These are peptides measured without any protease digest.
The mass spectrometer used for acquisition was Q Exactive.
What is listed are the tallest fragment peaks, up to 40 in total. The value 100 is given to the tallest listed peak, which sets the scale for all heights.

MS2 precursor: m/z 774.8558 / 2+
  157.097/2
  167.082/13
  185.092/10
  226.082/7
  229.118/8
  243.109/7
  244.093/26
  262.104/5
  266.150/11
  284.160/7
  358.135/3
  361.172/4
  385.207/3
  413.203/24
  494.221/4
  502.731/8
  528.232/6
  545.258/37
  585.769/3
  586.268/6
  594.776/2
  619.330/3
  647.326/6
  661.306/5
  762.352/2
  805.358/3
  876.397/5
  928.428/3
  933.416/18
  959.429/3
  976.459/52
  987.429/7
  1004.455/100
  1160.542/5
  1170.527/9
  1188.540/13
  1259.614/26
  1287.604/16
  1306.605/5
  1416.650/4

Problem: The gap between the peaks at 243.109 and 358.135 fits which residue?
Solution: Peak-to-peak difference 115.026; matches aspartate (D), residue mass 115.027.

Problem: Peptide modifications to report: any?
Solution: No, none.

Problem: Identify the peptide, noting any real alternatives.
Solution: NQDFRGSAGAPSVEN (confidence 99%)

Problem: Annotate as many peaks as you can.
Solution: y2 (262.104), y3 (361.172), y5 (545.258), y13 (1306.605), b2 (243.109), b3 (358.135), b5 (661.306), b7 (805.358), b8 (876.397), b9 (933.416), b10 (1004.455), b10²⁺ (502.731), b12 (1188.540), b12²⁺ (594.776), b13 (1287.604), b14 (1416.650), y2-H2O (244.093), y5-NH3 (528.232), b2-NH3 (226.082), b10-NH3 (987.429), b10-NH3²⁺ (494.221), b12-H2O (1170.527), b12-H2O²⁺ (585.769), a10 (976.459), a12 (1160.542), a13 (1259.614), int(PS-CO) (157.097), int(PS-H2O) (167.082), int(PS) (185.092), int(VE) (229.118), int(PSV-H2O) (266.150), int(PSV) (284.160), int(PSVE) (413.203)

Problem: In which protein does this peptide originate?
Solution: Protein phosphatase 1A (Ppm1a, P49443, Mus musculus), residues 82 to 96.

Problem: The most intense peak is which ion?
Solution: The signal at m/z 1004.455 is annotated b10: the first 10 residues (NQDFRGSAGA), charge 1+.